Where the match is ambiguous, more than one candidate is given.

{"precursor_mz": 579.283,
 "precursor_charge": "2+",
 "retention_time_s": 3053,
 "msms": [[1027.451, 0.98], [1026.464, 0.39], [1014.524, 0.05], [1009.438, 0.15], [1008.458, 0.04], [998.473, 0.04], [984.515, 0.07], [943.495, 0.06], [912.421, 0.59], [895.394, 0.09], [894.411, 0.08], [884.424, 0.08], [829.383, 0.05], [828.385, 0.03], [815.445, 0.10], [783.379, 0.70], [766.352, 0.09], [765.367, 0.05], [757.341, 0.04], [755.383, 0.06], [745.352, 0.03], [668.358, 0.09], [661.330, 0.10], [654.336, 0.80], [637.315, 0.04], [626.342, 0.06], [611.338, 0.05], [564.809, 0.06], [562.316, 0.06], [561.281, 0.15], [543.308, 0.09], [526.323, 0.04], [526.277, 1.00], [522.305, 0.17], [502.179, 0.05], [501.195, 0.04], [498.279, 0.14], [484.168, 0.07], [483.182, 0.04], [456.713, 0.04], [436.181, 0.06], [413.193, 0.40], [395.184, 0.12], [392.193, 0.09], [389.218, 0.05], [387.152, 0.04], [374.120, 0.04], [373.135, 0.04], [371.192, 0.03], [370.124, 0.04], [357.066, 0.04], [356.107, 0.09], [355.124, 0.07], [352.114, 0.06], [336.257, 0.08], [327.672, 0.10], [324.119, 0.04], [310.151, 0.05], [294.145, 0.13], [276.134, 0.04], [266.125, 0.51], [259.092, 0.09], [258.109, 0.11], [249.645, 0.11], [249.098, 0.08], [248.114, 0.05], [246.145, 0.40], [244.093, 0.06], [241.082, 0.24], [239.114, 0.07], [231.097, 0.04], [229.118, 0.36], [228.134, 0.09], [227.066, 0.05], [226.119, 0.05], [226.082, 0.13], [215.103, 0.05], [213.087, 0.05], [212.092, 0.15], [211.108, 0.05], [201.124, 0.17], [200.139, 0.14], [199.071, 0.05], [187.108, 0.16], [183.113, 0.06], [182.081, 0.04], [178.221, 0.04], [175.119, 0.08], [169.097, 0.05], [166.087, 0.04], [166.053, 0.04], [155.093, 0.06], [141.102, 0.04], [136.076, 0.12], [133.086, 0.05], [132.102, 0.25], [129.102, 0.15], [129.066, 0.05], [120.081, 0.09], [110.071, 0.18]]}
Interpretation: HQFIQEENI (99%)
Mods: none
Formula: C51H76N14O17
Theoretical neutral mass: 1156.5513 Da
Bond coverage: 7 of 8
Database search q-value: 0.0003
Protein's organism: Homo sapiens
Precursor neutral mass: 1156.551 Da
Order not shown by the fragments: H1-Q2
Peaks accounted for: 110.071 (imm H) | 120.081 (imm F) | 132.102 (y1) | 226.082 (int(EN-H2O)) | 228.134 (y2-H2O) | 229.118 (y2-NH3) | 231.097 (int(EE-CO)) | 241.082 (int(EE-H2O)) | 244.093 (int(EN)) | 246.145 (y2) | 248.114 (b2-H2O) | 249.098 (b2-NH3) | 258.109 (int(QE)) | 259.092 (int(EE)) | 266.125 (b2) | 276.134 (int(QF)) | 327.672 (b5++) | 355.124 (int(EEN-H2O)) | 371.192 (int(IQE)) | 373.135 (int(EEN)) | 387.152 (int(QEE)) | 389.218 (int(QFI)) | 392.193 (b6++) | 395.184 (b3-H2O) | 413.193 (b3) | 456.713 (b7++) | 498.279 (a4) | 501.195 (int(QEEN)) | 526.277 (b4) | 626.342 (a5) | 637.315 (b5-NH3) | 654.336 (b5) | 755.383 (a6) | 765.367 (b6-H2O) | 766.352 (b6-NH3) | 783.379 (b6) | 884.424 (a7) | 894.411 (b7-H2O) | 895.394 (b7-NH3) | 912.421 (b7) | 998.473 (a8) | 1008.458 (b8-H2O) | 1009.438 (b8-NH3) | 1026.464 (b8)

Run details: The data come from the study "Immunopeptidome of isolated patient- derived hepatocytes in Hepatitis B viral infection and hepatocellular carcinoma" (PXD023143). The specimen is from Homo sapiens. Recorded for this sample: extract: HLA-I bound peptides (immunoprecipitation). The workflow contained no protease digestion step. Spectra were recorded on Orbitrap Fusion Lumos using HCD fragmentation.